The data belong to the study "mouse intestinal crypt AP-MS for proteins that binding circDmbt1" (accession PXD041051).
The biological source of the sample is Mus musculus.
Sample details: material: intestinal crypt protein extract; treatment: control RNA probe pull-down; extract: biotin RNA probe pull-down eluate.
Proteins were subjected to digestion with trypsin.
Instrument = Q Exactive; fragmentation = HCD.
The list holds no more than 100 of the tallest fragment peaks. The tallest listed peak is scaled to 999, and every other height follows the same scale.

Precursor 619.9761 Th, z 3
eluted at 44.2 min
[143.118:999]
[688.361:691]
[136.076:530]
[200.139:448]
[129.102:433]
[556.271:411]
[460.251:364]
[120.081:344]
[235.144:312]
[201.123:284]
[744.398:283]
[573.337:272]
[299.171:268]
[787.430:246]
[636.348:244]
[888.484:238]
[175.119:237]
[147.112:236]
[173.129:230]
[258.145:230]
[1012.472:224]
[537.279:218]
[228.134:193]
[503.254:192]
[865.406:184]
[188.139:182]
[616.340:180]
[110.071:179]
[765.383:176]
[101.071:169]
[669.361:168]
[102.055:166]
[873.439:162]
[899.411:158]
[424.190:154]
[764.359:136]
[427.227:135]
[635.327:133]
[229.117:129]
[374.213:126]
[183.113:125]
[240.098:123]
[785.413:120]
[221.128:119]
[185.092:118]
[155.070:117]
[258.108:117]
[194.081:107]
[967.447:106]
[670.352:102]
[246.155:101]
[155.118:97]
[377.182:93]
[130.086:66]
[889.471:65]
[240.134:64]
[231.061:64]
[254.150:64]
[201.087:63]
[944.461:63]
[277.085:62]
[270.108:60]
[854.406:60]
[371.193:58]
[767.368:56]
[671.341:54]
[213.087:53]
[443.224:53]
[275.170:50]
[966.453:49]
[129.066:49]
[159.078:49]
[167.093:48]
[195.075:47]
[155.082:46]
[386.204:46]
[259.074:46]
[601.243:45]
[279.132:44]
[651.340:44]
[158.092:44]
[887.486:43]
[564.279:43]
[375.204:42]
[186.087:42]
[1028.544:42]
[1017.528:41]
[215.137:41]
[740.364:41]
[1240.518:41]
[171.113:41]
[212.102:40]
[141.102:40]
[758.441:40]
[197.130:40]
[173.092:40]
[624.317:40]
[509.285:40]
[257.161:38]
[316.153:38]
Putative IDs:
1) [+57.0215]-LQQELDDATVDLGQQK | 90%
PTMs: carbamidomethylation on the N-terminus | Formula: C77H128N22O31 | Precursor mass error: -2.8 ppm | Cleavages seen: 13 of 15 | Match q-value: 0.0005 | Protein match: Myosin-14 (Myh14, Q6URW6) | Position in protein: 1446-1461 | Organism: Mus musculus | Observed mass: 1856.906 Da | Residues whose order the peaks leave open: G13-Q14
Peaks accounted for: 147.112 (y1 +K); 275.170 (y2 +Q); 460.251 (y4 +GQ); 573.337 (y5 +L); 688.361 (y6 +D); 787.430 (y7 +V); 888.484 (y8 +T); 171.113 (b1 +[+57.0215]-L); 299.171 (b2 +Q); 427.227 (b3 +Q); 556.271 (b4 +E); 669.361 (b5 +L); 899.411 (b7 +DD); 129.102 (y1-H2O); 130.086 (y1-NH3); 257.161 (y2-H2O); 258.145 (y2-NH3); 386.204 (y3-NH3); 443.224 (y4-NH3); 670.352 (y6-H2O); 671.341 (y6-NH3); 651.340 (b5-H2O); 767.368 (b6-NH3); 143.118 (a1); 371.193 (int. QEL); 101.071 (imm Q); 102.055 (imm E)